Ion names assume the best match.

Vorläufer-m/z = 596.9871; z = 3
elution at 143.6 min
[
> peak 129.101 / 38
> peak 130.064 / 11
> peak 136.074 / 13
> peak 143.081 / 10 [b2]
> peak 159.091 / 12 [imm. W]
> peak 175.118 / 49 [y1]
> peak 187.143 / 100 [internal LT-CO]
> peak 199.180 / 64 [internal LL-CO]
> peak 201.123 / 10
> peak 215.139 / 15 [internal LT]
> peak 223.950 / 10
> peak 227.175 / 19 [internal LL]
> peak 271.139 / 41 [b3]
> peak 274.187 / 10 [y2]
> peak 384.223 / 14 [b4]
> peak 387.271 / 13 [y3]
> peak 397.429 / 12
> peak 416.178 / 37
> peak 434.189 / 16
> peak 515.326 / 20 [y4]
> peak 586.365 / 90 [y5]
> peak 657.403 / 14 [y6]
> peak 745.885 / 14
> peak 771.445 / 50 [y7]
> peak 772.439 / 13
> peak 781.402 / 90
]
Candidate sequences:
1) AAQLLTWSM(+15.99)NAAQLVR (confidence 0.99)
Mods: oxidation on M9
Formula: C78H129N23O23S
Monoisotopic mass: 1787.9352 Da
Share of listed intensity explained: 66%
Protein's organism: Saccharomyces cerevisiae
Residues the ladder does not order: L5-M9

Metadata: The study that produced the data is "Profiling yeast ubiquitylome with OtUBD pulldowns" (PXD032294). The sample analysed here came from Saccharomyces cerevisiae. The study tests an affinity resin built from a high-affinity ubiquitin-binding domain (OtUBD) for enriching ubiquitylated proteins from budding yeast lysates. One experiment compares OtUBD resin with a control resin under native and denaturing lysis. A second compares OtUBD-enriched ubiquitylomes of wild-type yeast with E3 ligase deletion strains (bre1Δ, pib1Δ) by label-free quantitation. Sample details: material: whole cell lysate, affinity pulldown eluate; medium: YPD; time: mid-exponential phase. Protein digestion was performed with trypsin. Data were collected on Q Exactive.